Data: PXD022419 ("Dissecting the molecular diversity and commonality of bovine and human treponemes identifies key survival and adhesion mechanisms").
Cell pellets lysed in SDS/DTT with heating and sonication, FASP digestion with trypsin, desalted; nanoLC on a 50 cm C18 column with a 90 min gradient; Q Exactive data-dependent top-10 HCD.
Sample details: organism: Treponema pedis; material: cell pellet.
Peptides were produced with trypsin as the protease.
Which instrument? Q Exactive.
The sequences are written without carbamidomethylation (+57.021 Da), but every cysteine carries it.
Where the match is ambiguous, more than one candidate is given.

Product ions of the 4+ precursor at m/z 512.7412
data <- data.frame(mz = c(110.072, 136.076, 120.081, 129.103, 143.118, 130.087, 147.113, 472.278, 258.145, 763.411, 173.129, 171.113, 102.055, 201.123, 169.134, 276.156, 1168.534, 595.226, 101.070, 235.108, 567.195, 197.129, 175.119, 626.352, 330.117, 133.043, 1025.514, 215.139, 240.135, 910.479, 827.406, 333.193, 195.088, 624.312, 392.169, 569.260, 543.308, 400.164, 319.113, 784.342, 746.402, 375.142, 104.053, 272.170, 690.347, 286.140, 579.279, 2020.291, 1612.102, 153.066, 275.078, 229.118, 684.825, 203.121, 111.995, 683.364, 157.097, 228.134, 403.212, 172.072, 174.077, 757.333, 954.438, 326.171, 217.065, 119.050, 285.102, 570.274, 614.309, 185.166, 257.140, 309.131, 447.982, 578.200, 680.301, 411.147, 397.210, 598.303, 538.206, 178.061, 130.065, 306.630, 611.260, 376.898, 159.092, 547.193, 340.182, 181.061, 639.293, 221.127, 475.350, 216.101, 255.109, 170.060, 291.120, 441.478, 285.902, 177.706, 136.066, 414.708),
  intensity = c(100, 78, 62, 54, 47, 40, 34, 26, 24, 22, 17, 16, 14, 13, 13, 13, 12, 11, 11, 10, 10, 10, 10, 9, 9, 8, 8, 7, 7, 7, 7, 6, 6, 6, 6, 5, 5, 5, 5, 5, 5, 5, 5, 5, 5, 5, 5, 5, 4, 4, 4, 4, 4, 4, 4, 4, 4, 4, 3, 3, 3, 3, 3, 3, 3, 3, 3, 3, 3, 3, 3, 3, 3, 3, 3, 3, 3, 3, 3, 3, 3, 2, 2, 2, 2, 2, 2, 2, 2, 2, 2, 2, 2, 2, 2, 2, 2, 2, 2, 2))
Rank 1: M[Oxidation]NGHYGLGIDFHM[Oxidation]APVEK (fairly confident)
Modified residues: oxidation on M1 and oxidation on M13; Calculated mass: 2046.9292 Da; Mass error: +3.2 ppm; Matched intensity: 71%; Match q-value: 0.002
What each peak is: 110.072 Imm-H, 136.076 Imm-Y, 120.081 Imm-F, 129.103 y1-H2O, 143.118 internal GL-CO, 130.087 y1-NH3, 147.113 y1, 472.278 y4, 258.145 y2-H2O, 763.411 y7-CH4SO, 171.113 internal GL, 102.055 Imm-E, 201.123 internal ID-CO, 169.134 internal PV-CO, 276.156 y2, 197.129 internal PV, 626.352 y6-CH4SO, 330.117 b6-NH3^2+, 910.479 y8-CH4SO, 827.406 y7, 195.088 internal GH, 392.169 b4-CH4SO, 543.308 y5, 400.164 internal DFH, 319.113 b3, 104.053 Imm-M, 690.347 y6, 286.140 internal GID, 229.118 internal ID, 228.134 internal GLG, 172.072 internal NG, 326.171 internal PVE, 285.102 internal HM[Oxidation], 309.131 internal NGH, 397.210 internal APVE, 611.260 b11^2+, 547.193 internal DFHM[Oxidation], 255.109 b3-CH4SO